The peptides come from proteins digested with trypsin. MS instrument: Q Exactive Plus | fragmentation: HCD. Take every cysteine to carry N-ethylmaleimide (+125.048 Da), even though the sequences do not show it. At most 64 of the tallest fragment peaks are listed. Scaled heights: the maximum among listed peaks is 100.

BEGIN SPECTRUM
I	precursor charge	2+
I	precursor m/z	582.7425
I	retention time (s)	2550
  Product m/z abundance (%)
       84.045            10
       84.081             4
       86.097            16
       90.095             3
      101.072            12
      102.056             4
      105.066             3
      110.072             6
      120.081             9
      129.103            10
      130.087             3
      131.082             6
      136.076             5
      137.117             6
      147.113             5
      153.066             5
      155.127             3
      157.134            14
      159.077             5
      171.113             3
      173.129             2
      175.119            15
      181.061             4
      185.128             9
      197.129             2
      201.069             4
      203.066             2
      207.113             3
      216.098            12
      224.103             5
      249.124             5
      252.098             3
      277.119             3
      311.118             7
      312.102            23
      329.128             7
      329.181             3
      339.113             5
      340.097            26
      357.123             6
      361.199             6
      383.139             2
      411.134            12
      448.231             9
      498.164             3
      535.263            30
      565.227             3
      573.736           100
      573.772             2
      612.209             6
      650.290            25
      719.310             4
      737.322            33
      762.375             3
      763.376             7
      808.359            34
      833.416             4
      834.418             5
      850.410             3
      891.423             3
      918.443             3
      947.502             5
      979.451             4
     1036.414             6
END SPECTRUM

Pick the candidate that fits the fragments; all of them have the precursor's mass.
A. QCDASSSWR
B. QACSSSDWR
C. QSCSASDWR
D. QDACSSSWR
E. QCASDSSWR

(E)

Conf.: firm, 99%
Peak labels:
precursor-H2O++	573.736
y7+	808.359
y6+	737.322
y4+	535.263
b2-NH3+	340.097
y5+	650.290
y1+	175.119
a1+	101.072
b3-NH3+	411.134
imm Q-NH3	84.045
y3+	448.231
a2+	329.128
b5-H2O+	612.209
int. AS-CO	131.082
y8+	1036.414
b2+	357.123
y2+	361.199
b2-H2O+	339.113
int. AS	159.077
y6-H2O+	719.310
b4-NH3+	498.164
int. SD	203.066